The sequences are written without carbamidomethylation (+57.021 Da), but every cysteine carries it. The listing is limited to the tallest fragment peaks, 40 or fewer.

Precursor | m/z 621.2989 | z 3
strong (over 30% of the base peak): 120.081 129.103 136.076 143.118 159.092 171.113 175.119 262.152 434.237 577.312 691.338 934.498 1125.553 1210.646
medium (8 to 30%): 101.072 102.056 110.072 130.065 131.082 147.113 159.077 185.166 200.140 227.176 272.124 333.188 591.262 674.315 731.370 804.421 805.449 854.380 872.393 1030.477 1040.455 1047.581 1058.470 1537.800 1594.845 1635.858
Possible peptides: {"GTGVHEGFSWLQETASR": 0.99}
Modified residues: none | Molecular formula: C81H120N24O27 | Precursor mass error: -0.3 ppm | Explained intensity: 49% | Bond coverage: 8 of 16 | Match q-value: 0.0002 | Protein match: ADP-ribosylation factor-like protein 6 (Tb08.5H5.790, Q57UH8) | Precursor neutral mass: 1860.875 Da | Order taken from the database: G1-T2, G3-S9, Q12-E13
Annotation: [(101.072, "Imm-Q"), (102.056, "Imm-E"), (110.072, "Imm-H"), (120.081, "Imm-F"), (131.082, "a_2"), (159.077, "b_2"), (159.092, "Imm-W"), (175.119, "y_1"), (262.152, "y_2"), (333.188, "y_3"), (434.237, "y_4"), (674.315, "y_6-NH3"), (691.338, "y_6"), (804.421, "y_7"), (854.380, "b_9-H2O"), (872.393, "b_9"), (1030.477, "a_10"), (1040.455, "b_10-H2O"), (1058.470, "b_10")]

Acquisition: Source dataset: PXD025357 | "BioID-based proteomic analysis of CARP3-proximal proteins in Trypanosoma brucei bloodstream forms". Sample: Trypanosoma brucei. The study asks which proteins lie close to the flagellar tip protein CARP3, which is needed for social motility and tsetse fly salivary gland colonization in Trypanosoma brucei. Experimental condition: material: cells; time: bloodstream form. Proteins were cut into peptides with trypsin. Measurements were performed with Q Exactive as the instrument. Fragment peaks have been charge-reduced to 1+ wherever their charge could be determined.